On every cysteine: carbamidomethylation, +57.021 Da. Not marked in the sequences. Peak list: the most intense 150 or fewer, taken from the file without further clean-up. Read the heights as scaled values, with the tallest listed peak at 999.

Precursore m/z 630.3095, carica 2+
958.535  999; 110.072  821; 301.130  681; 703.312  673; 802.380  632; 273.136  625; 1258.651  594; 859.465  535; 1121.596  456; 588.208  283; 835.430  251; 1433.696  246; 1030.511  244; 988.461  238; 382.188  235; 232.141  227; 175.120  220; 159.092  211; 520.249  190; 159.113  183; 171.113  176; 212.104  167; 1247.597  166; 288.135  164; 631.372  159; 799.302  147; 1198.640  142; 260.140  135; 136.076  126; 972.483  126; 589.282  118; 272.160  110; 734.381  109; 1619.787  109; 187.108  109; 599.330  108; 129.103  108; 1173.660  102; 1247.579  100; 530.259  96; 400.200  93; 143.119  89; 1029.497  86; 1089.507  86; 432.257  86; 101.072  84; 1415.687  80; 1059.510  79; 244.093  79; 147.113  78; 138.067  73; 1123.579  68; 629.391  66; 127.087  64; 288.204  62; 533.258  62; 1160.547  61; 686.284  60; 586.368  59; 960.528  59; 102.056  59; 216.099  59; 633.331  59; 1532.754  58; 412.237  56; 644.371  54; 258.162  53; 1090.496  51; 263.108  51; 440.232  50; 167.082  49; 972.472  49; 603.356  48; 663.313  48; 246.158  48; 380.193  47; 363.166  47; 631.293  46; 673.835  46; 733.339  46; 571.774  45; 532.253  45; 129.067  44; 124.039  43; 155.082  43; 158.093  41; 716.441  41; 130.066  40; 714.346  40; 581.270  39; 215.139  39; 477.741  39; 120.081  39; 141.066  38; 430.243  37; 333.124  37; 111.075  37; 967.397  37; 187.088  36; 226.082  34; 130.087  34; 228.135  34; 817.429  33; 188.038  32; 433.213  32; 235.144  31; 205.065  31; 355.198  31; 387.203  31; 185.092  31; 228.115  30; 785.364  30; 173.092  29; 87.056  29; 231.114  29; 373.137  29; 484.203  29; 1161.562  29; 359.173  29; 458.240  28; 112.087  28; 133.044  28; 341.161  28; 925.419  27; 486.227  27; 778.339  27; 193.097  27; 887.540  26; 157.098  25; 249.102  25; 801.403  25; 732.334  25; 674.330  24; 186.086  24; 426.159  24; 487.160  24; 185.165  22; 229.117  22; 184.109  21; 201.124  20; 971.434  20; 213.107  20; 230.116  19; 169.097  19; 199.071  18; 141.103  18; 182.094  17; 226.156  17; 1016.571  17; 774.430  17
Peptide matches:
1. VATWVNGNADGR - near certain
Mods: none | Precursor error: -0.8 ppm | Share of listed intensity explained: 21% | Cleavages seen: 8 of 11 | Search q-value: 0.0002 | Order not shown by the fragments: N6-G7, N8-D10
Fragment annotation:
  87.056 immonium N
  112.087 immonium R-NH3
  143.119 a2
  158.093 y1-NH3
  159.092 immonium W
  171.113 b2
  175.120 y1
  232.141 y2
  244.093 int ADG
  272.160 b3
  341.161 int ATW-H2O
  359.173 int ATW
  387.203 int TWV
  400.200 y4-H2O
  430.243 a4
  440.232 b4-H2O
  458.240 b4
  532.253 y5
  571.774 y11-H2O^2
  686.284 y7-NH3
  703.312 y7
  802.380 y8
  971.434 y9-NH3
  988.461 y9
  1089.507 y10
  1160.547 y11

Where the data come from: Source organism: Enterobacter cloacae. The sample: strain: ATCC 23355; material: cell lysate; extract: streptavidin enrichment of click-labelled proteins. Digest: trypsin. Which instrument? Q Exactive Plus. Where isotope peaks gave a fragment's charge, it was converted to its singly charged m/z.